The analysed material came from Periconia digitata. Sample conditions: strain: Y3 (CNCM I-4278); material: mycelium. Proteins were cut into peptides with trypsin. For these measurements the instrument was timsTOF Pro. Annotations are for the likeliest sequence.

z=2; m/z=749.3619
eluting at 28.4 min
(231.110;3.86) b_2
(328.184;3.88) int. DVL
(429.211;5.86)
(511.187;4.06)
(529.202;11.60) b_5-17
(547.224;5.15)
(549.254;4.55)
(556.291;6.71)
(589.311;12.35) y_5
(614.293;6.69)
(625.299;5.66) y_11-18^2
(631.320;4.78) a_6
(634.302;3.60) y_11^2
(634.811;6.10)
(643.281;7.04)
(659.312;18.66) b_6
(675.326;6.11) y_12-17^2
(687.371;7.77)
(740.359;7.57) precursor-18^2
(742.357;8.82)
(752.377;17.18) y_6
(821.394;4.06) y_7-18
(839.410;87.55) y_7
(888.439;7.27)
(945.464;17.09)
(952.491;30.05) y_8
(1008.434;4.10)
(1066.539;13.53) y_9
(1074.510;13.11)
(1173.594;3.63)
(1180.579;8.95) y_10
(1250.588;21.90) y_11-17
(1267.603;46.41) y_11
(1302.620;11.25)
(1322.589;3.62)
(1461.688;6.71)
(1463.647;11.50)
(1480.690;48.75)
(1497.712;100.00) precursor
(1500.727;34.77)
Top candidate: MVSNNLSYDDVLK
How sure: secure, 99%
Mods: none
Theoretical neutral mass: 1496.7181 Da
Precursor error: -5.9 ppm
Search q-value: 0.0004
Organism: Periconia digitata
Neutral mass: 1496.709 Da
Cleavage: one end was not made by the enzyme